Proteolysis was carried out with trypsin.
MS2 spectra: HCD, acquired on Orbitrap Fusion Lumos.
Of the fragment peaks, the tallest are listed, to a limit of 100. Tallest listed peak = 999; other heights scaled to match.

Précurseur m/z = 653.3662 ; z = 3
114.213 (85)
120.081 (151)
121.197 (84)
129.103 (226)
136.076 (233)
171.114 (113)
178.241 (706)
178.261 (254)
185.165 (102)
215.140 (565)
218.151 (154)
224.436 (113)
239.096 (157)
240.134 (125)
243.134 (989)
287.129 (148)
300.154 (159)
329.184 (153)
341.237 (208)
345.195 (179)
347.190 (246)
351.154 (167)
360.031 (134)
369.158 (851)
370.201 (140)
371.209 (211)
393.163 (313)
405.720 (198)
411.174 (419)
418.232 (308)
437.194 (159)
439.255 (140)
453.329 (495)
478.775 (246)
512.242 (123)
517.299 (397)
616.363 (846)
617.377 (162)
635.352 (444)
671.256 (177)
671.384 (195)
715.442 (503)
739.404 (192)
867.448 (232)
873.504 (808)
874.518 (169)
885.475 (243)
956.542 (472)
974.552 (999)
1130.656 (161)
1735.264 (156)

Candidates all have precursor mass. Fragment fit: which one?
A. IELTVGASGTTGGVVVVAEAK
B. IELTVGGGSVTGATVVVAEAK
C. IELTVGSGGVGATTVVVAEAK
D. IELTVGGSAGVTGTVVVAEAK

D, sequence IELTVGGSAGVTGTVVVAEAK.

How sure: 0.99
Fragment annotation: 218.151 [y2+], 347.190 [y3+], 418.232 [y4+], 517.299 [y5+], 616.363 [y6+], 715.442 [y7+], 873.504 [y9+], 974.552 [y10+], 1130.656 [y12+], 243.134 [b2+], 885.475 [b10+], 129.103 [y1-H2O+], 329.184 [y3-H2O+], 956.542 [y10-H2O+], 478.775 [y10-H2O++], 439.255 [b4-H2O+], 739.404 [b8-H2O+], 867.448 [b10-H2O+], 215.140 [a2+], 171.114 [int VA], 300.154 [int VAE]